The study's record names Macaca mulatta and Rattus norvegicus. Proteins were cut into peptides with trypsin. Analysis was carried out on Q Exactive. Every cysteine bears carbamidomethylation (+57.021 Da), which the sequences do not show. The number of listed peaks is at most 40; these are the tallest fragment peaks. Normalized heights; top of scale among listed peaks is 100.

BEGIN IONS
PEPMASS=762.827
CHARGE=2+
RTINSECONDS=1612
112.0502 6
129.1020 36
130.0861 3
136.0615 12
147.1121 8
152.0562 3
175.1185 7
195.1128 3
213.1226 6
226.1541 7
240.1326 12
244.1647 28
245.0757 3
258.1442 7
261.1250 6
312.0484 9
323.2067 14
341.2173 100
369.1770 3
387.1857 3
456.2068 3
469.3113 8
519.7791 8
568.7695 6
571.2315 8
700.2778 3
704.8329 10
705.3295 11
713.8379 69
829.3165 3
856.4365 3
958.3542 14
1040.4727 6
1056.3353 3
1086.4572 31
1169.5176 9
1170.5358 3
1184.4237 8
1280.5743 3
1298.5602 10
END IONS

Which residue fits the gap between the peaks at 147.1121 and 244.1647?
The residue matching the gap of 97.0526 is proline (P), residue mass 97.0528.

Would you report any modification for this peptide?
Yes, the following: phosphorylation on S4.

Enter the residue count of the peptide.
The peptide is 12 residues long.

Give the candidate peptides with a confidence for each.
KEES[Phospho]DEEEKPPK, high

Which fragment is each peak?
129.1020 y1-18 | 130.0861 y1-17 | 147.1121 y1 | 195.1128 int PP | 226.1541 y2-18 | 240.1326 b2-18 | 244.1647 y2 | 245.0757 int DE | 258.1442 b2 | 323.2067 y3-18 | 341.2173 y3 | 369.1770 b3-18 | 387.1857 b3 | 456.2068 b4-98 | 469.3113 y4 | 571.2315 b5-98 | 700.2778 b6-98 | 713.8379 prec-98^2+ | 829.3165 b7-98 | 856.4365 y7 | 958.3542 b8-98 | 1056.3353 b8 | 1086.4572 b9-98 | 1169.5176 y10-98 | 1184.4237 b9 | 1298.5602 y11-98

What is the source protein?
KIAA1671 (KIAA1671, A0A1D5RCE7, Macaca mulatta), residues 1708 to 1719 (other genes whose proteins hold it: 1).

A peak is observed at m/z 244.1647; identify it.
m/z 244.1647 is labelled y2, which refers to the last 2 residues (PK), charge 1+.

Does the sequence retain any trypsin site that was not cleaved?
The enzyme failed to cut after K1, giving a count of 1.

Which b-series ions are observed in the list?
b2, b3, b8 and b9.